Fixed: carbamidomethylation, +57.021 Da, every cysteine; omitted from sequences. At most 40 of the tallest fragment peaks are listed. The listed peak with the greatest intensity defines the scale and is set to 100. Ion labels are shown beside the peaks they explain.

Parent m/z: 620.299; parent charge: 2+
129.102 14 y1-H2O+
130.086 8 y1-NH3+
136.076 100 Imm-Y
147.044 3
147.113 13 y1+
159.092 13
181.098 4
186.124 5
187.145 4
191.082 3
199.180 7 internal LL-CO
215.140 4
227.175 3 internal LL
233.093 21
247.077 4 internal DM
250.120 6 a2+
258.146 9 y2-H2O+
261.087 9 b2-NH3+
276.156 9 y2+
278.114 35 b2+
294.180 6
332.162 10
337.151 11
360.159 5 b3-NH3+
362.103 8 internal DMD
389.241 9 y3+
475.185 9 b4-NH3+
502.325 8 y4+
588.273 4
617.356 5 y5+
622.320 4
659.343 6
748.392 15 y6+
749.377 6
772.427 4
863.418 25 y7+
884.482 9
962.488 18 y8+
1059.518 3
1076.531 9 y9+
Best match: YNVDMDLLEK
Reliability: very high
Elemental formula: C54H86N12O19S | Intensity explained: 73%

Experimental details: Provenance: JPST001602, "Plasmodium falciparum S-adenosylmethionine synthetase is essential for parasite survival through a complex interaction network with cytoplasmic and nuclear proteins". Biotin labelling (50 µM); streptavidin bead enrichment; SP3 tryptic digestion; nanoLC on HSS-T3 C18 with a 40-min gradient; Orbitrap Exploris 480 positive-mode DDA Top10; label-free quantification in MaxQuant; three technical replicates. Conditions of this sample: organism: Plasmodium falciparum; strain: NF54; extract: streptavidin pull-down of biotinylated proteins; method: nanoLC-MS/MS Orbitrap Exploris 480 DDA positive mode. The digest was prepared with trypsin. MS/MS fragmentation: HCD.